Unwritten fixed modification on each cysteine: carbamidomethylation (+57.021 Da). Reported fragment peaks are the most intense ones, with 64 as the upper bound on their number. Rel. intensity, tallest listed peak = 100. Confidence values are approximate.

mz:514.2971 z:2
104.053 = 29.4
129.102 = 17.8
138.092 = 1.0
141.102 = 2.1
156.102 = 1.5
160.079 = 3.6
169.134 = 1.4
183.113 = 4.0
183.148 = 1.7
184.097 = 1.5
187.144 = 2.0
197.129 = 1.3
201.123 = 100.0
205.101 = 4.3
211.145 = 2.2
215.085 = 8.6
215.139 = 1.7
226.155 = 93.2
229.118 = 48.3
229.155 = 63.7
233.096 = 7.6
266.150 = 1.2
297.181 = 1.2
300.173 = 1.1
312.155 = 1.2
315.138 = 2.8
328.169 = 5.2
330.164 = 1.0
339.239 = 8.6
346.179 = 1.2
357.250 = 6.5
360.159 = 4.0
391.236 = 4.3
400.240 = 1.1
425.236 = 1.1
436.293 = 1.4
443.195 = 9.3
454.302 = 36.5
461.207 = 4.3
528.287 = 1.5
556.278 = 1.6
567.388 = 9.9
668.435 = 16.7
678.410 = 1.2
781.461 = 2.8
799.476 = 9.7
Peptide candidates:
1. DLMTLPKPL (99%)
Modified residues: none
Molecular formula: C47H82N10O13S
Calculated mass: 1026.5784 Da
Precursor error: +1.3 ppm
Share of listed intensity explained: 91%
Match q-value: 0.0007
Order not shown by the fragments: D1-L2, P8-L9
Labelled peaks:
104.053: imm. M
187.144: int. TL-CO
197.129: int. TL-H2O
201.123: a2
205.101: int. MT-CO
211.145: y2-H2O
215.085: int. MT-H2O
215.139: int. TL
226.155: int. PK
229.118: b2
229.155: y2
233.096: int. MT
328.169: int. LMT-H2O
339.239: y3-H2O
346.179: int. LMT
357.250: y3
360.159: b3
391.236: y7-H2O^2+
400.240: y7^2+
436.293: y4-H2O
443.195: b4-H2O
454.302: y4
461.207: b4
556.278: b5-H2O
567.388: y5
668.435: y6
781.461: y7-H2O
799.476: y7

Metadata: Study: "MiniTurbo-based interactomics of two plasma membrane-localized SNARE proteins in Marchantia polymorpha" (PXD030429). The sample was taken from Marchantia polymorpha. The enzyme used for digestion was trypsin. Mass spectrometer: Q Exactive. Fragmentation method: HCD.